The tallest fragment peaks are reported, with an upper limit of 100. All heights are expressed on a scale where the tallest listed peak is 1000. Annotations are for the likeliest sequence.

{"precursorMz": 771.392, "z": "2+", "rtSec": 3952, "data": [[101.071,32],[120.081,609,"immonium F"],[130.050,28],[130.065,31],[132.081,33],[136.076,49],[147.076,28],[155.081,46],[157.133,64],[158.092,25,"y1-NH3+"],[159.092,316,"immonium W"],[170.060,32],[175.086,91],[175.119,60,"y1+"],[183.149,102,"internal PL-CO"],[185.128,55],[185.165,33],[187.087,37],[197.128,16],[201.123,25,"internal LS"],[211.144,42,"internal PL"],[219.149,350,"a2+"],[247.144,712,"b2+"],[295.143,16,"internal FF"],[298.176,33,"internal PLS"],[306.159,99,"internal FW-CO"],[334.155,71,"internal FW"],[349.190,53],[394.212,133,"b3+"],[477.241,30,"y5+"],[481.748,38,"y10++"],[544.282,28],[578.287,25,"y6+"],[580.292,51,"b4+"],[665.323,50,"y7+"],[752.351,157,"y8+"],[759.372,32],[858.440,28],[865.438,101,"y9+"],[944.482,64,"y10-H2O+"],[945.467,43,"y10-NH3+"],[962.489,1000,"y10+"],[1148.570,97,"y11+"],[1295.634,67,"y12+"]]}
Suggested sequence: VFFWPLSSTSTGGR (0.99)
Chemical formula: C72H104N18O20; Calculated monoisotopic mass: 1540.7674 Da; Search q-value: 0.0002

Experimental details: The sample is from Synechococcus elongatus PCC 7942 = FACHB-805. Sample conditions: strain: PCC 7942; material: isolated thylakoid membranes; genotype: wild type; medium: BG11; treatment: growth light (40 µmol photons m-2 s-1); time: 14 days. Digestion of the proteins employed trypsin. The experiment used Q Exactive as its mass spectrometer.